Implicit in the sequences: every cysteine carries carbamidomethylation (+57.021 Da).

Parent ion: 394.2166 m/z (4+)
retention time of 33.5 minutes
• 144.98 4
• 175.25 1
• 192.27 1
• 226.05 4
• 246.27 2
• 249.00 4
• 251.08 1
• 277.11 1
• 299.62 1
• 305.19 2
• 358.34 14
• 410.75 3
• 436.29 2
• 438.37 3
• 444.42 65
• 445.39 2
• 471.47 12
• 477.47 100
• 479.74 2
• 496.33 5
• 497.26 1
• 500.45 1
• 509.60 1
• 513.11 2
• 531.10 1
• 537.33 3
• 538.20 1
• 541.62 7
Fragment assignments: 496.33 is y4, 436.29 is y7^2, 479.74 is y8^2, 537.33 is y9^2, 410.75 is y10^3, 444.42 is y11^3, 477.47 is y12^3, 144.98 is b2, 497.26 is y4 iso1
Call: GSVTRDSVYILHAR (0.99)
Modified residues: none
Formula: C68H112N22O21
Mass error: +0.0 ppm
Intensity explained: 75%
Bonds covered: 7 of 13

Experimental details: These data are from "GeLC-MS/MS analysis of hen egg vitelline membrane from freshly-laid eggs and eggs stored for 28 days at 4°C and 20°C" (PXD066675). The sample analysed here came from Gallus gallus. Sample conditions: strain: Lohmann Tradition laying hens; material: egg vitelline membrane; time: 28 days storage; treatment: storage at 20 °C. The proteins underwent trypsin digestion. Acquisition was done on LTQ Orbitrap Velos. Fragments were measured at unit resolution, so match them within 0.5 m/z.